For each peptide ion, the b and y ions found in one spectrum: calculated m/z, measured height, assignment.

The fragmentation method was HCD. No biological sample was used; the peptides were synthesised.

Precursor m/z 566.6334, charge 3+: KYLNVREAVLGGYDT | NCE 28
120.066/615 y1
235.092/377 y2
292.166/51 b2
387.735/12 b6^2+
405.250/19 b3
487.775/108 b8^2+
537.309/330 b9^2+
593.851/372 b10^2+
618.361/19 b5
622.362/173 b11^2+
625.283/13 y6
650.872/881 b12^2+
732.404/474 b13^2+
789.917/999 b14^2+
903.505/15 b7
974.542/31 b8
1073.610/91 b9
1186.694/33 b10
1300.737/69 b12

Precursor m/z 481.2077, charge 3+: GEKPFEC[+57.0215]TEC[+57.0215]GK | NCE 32
147.113/453 y1
187.071/242 b2
204.134/502 y2
315.166/93 b3
344.669/71 b6^2+
364.165/999 y3
377.647/48 y6^2+
412.219/72 b4
493.208/536 y4
559.287/289 b5
594.255/521 y5
628.276/267 y10^2+
688.330/233 b6
754.286/297 y6
848.361/60 b7

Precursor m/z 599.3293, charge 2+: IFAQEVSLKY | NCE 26
182.081/108 y1
261.160/439 b2
310.176/142 y2
332.197/87 b3
423.260/32 y3
433.735/20 y7^2+
460.255/40 b4
469.253/39 y8^2+
508.792/28 b9^2+
510.292/132 y4
542.787/73 y9^2+
589.298/45 b5
609.361/102 y5
688.366/53 b6
738.403/149 y6
775.398/33 b7
866.462/188 y7
888.483/54 b8
937.499/999 y8
1084.567/287 y9

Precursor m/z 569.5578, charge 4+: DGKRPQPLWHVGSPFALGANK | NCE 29
147.113/999 y1
251.653/91 y5^2+
261.156/118 y2
389.214/702 y4
390.212/90 b7^2+
405.884/224 b10^3+
409.232/326 y8^2+
438.907/87 b11^3+
457.914/127 b12^3+
481.259/427 y10^2+
486.925/329 b13^3+
502.298/576 y5
519.276/177 b14^3+
568.299/98 b15^3+
573.336/526 y6
591.978/183 b16^3+
608.323/570 b10^2+
629.672/90 b17^3+
720.404/180 y7
729.884/474 b13^2+
797.430/117 y15^2+
817.457/116 y8
851.944/323 b15^2+
887.463/375 b16^2+
961.510/132 y10

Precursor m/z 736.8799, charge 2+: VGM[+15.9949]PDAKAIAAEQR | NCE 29
157.097/49 b2
175.119/191 y1
303.178/356 y2
304.133/336 b3
479.277/69 y9^2+
503.257/61 y4
574.294/309 y5
585.317/999 y11^2+
658.835/222 y12^2+
687.378/479 y6
715.344/62 b7
758.416/740 y7
786.381/58 b8
886.510/321 y8
899.466/54 b9
957.548/284 y9
1072.575/59 y10
1169.627/974 y11

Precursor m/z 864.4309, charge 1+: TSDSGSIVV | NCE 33
189.087/364 b2
217.155/345 y2
304.114/656 b3
330.239/25 y3
391.146/509 b4
448.167/452 b5
535.199/999 b6
648.284/530 b7
747.352/121 b8

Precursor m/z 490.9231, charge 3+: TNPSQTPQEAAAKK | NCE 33
147.113/222 y1
216.098/770 b2
313.151/246 b3
421.740/239 y8^2+
488.319/296 y5
579.809/161 y11^2+
617.362/177 y6
628.336/999 y12^2+
842.473/779 y8
943.521/244 y9

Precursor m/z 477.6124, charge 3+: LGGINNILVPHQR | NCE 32
171.113/124 b2
175.119/44 y1
220.622/33 y3^2+
228.134/124 b3
269.148/159 y4^2+
303.178/47 y2
318.682/21 y5^2+
341.218/32 b4
375.224/11 y6^2+
431.767/8 y7^2+
440.236/58 y3
455.261/57 b5
488.788/4 y8^2+
537.289/999 y4
545.809/20 y9^2+
569.304/109 b6
630.862/2 y11^2+
636.358/254 y5
659.373/14 y12^2+
682.388/62 b7
749.442/401 y6
795.472/12 b8
862.526/54 y7
976.569/30 y8
1090.612/15 y9

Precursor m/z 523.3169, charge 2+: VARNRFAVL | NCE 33
132.102/706 y1
171.113/390 b2
231.170/647 y2
299.183/827 b5^2+
302.207/32 y3
327.214/274 b3
372.717/310 b6^2+
408.235/716 b7^2+
438.264/168 y7^2+
441.257/130 b4
457.770/999 b8^2+
473.783/274 y8^2+
597.358/108 b5
605.377/169 y5
719.420/611 y6
815.464/58 b7
875.521/33 y7

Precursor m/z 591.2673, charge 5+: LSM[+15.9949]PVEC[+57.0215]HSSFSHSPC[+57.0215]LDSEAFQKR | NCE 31
175.119/360 y1
201.123/373 b2
289.674/138 y4^2+
303.214/115 y2
325.193/280 y5^2+
348.159/101 b3
431.272/325 y3
433.230/237 y7^2+
450.887/308 y11^3+
547.285/162 y9^2+
578.341/405 y4
627.301/227 y10^2+
649.378/552 y5
661.639/84 y17^3+
673.323/158 b6
675.827/999 y11^2+
719.343/427 y12^2+
760.669/119 y19^3+
778.421/165 y6
787.873/98 y13^2+
803.683/146 y20^3+
831.389/155 y14^2+
833.353/103 b7
836.706/138 y21^3+
865.453/279 y7
869.057/389 y22^3+
948.439/128 y16^2+
980.480/259 y8
991.955/83 y17^2+
1093.564/160 y9
1253.594/97 y10
1350.647/141 y11

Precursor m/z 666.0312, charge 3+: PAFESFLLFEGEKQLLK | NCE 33
147.113/425 y1
169.097/999 b2
187.144/15 y3^2+
260.197/249 y2
315.221/26 y5^2+
316.166/299 b3
373.281/134 y3
408.253/137 y7^2+
445.208/410 b4
472.774/74 y8^2+
501.340/162 y4
532.240/212 b5
546.308/361 y9^2+
602.850/136 y10^2+
629.434/164 y5
659.392/111 y11^2+
679.309/383 b6
732.927/93 y12^2+
758.477/48 y6
776.443/220 y13^2+
792.393/485 b7
812.406/43 b14^2+
815.499/653 y7
840.964/216 y14^2+
905.477/184 b8
914.498/417 y15^2+
944.541/565 y8
950.017/277 y16^2+
1052.545/21 b9
1091.609/740 y9
1181.588/24 b10
1204.694/392 y10
1317.778/135 y11
1464.846/32 y12
1551.878/28 y13

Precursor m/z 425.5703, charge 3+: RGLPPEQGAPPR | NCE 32
175.119/143 y1
185.116/89 y3^2+
212.637/358 b4^2+
214.130/23 b2
220.634/9 y4^2+
261.163/70 b5^2+
272.172/99 y2
325.685/40 b6^2+
327.214/999 b3
369.224/324 y3
389.714/14 b7^2+
418.225/56 b8^2+
424.267/149 b4
440.262/85 y4
474.749/11 y9^2+
497.283/559 y5
521.319/10 b5
625.342/233 y6
650.362/342 b6
754.384/59 y7
778.421/12 b7
835.442/45 b8
851.437/24 y8
906.479/7 b9

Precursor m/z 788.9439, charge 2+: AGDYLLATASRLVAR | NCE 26
175.119/154 y1
244.093/15 b3
246.156/22 y2
407.156/23 b4
458.309/29 y4
520.240/49 b5
633.324/49 b6
667.401/999 y12^2+
701.888/18 b14^2+
704.361/37 b7
724.915/52 y13^2+
873.526/26 y8
944.564/27 y9
1402.769/73 b14